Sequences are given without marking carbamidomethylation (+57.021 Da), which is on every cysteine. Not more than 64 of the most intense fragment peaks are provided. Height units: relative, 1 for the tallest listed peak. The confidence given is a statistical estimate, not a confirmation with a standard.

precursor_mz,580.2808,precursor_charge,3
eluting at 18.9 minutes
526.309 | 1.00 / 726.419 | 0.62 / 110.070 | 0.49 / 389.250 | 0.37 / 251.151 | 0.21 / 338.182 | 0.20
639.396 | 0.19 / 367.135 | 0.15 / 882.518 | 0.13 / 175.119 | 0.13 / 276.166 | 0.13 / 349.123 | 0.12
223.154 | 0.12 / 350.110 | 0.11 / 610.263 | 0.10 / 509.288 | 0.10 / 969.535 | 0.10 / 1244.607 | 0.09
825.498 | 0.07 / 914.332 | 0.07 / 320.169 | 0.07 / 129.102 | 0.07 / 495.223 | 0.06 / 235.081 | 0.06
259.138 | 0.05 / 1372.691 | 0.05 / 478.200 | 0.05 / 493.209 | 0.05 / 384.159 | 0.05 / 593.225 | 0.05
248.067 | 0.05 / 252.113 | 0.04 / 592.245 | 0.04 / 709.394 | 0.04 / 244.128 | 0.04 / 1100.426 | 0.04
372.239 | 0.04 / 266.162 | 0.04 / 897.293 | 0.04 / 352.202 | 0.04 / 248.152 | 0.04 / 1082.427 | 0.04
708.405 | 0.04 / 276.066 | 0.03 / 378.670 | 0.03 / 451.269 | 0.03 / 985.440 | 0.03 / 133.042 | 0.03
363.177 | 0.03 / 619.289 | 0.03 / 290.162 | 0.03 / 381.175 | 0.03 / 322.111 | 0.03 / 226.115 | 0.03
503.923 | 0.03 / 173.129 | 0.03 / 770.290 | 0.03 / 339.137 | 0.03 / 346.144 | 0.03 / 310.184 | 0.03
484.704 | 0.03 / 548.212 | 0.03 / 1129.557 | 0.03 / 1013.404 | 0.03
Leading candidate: DNHKDCSGVSIHLTR
Confidence: very strong, 99%
Formula: C70H115N25O25S
Precursor mass error: -0.6 ppm
Intensity explained: 86%
Cleavages seen: 13 of 14
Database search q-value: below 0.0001
Source protein: Peptidylglycine alpha-amidating monooxygenase (PAM, G1SFR5)
Location: 177-191
Organism: Oryctolagus cuniculus
Residues the ladder does not order: D1-N2
Peak assignments: [(526.309, "y4"), (726.419, "y6"), (110.070, "Imm-H"), (389.250, "y3"), (251.151, "internal-IH"), (338.182, "internal-SIH"), (639.396, "y5"), (367.135, "b3"), (882.518, "y8"), (175.119, "y1"), (276.166, "y2"), (349.123, "b3-H2O"), (223.154, "internal-IH-CO"), (350.110, "b3-NH3"), (610.263, "b5"), (509.288, "y4-NH3"), (969.535, "y9"), (1244.607, "y11"), (825.498, "y7"), (914.332, "b8"), (320.169, "internal-SIH-H2O"), (495.223, "b4"), (259.138, "y2-NH3"), (1372.691, "y12"), (478.200, "b4-NH3"), (593.225, "b5-NH3"), (592.245, "b5-H2O"), (709.394, "y6-NH3"), (244.128, "internal-KD"), (1100.426, "b10"), (266.162, "internal-HK"), (1082.427, "b10-H2O"), (708.405, "y6-H2O"), (276.066, "internal-DC"), (451.269, "internal-SIHL"), (133.042, "Imm-C(cam)"), (503.923, "y13+++"), (770.290, "b6"), (339.137, "a3"), (1129.557, "y10"), (1013.404, "b9")]

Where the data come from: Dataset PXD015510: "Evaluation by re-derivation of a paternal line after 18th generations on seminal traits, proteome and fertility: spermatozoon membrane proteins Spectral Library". This sample is of Oryctolagus cuniculus cuniculus origin. The study asks whether 18 generations of selection for daily growth in a paternal rabbit line changed seminal traits, seminal plasma and sperm proteome, and fertility, comparing two groups re-derived from vitrified embryos. This dataset is the spectral library for spermatozoon membrane proteins, built from a pool of all membrane samples. Proteins were proteolysed with trypsin. Instrument of acquisition: TripleTOF 5600.